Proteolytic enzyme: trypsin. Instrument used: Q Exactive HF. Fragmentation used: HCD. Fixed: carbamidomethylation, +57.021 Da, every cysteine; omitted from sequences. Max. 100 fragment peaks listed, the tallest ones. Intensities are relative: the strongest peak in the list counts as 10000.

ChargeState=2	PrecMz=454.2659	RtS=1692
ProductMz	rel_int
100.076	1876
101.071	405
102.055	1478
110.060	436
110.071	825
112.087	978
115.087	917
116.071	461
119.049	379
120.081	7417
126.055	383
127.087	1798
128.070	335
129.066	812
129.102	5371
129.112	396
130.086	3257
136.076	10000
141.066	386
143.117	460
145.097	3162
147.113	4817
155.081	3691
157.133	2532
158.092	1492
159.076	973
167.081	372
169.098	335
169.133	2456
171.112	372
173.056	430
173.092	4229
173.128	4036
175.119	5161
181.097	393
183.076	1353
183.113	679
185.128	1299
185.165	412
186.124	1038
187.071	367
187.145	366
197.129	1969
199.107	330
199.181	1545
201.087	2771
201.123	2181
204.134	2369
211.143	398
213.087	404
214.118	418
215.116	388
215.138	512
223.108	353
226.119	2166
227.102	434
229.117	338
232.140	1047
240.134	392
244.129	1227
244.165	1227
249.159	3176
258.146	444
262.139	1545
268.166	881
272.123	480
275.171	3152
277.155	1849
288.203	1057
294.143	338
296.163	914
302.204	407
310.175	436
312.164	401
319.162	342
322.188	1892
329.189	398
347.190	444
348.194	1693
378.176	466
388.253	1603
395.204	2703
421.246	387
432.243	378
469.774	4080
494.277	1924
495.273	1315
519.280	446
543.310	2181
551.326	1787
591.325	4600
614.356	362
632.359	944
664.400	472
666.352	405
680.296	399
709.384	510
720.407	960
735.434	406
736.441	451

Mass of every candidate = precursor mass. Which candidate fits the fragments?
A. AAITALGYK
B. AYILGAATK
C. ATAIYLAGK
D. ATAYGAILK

Candidate C. Matched fragment ions of the b and y series: 3 for A, 2 for B, 9 for C and 5 for D.

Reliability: almost certain
Fragment assignments: y1-H2O at 129.102; y1-NH3 at 130.086; imm Y at 136.076; a2 at 145.097; y1 at 147.113; b2-H2O at 155.081; b2 at 173.092; y2-H2O at 186.124; y2 at 204.134; b3-H2O at 226.119; b3 at 244.129; y3-NH3 at 258.146; y3 at 275.171; internal-AIY at 348.194; y4 at 388.253; y5 at 551.326; y6 at 664.400; y7 at 735.434